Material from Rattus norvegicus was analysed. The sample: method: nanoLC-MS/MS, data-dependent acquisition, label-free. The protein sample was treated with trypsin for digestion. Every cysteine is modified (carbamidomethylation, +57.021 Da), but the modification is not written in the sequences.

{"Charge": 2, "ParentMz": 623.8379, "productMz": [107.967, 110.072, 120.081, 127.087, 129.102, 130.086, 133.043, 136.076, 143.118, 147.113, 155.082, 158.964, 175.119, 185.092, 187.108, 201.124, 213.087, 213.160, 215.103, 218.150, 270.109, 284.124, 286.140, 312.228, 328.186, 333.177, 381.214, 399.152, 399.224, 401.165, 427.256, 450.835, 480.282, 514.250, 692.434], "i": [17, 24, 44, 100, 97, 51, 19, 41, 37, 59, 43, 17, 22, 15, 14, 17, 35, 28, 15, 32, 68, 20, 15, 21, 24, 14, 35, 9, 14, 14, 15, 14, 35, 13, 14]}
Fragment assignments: y1+ +K 147.113, y2+ +A 218.150, y3+ +Y 381.214, y4+ +V 480.282, y6+ +LV 692.434, b2+ +GP 155.082, b3+ +D 270.109, y1-H2O+ 129.102, y1-NH3+ 130.086, y2-NH3+ 201.124, a2+ 127.087, int. PD-CO 185.092, int. DV-CO 187.108, int. PD 213.087, int. VL 213.160, int. DV 215.103, int. PDA 284.124, int. ADV 286.140, int. VLV 312.228, int. DVL 328.186, int. PDAD 399.152, int. ADVL 399.224, int. DADV 401.165, int. DVLV 427.256, immonium Y 136.076
Interpretation: GPDADVLVVYAK
Reliability: secure
Mods: none
Molecular formula: C57H91N13O18
Theoretical neutral mass: 1245.6605 Da
Precursor error: +0.6 ppm
Share of listed intensity explained: 79%
From protein: Isovaleryl-CoA dehydrogenase, mitochondrial (Ivd, P12007)
Organism: Rattus norvegicus
Neutral mass: 1245.661 Da
Specificity: one end was not made by the enzyme
Residues the ladder does not order: G1-P2, A4-V6, L7-V8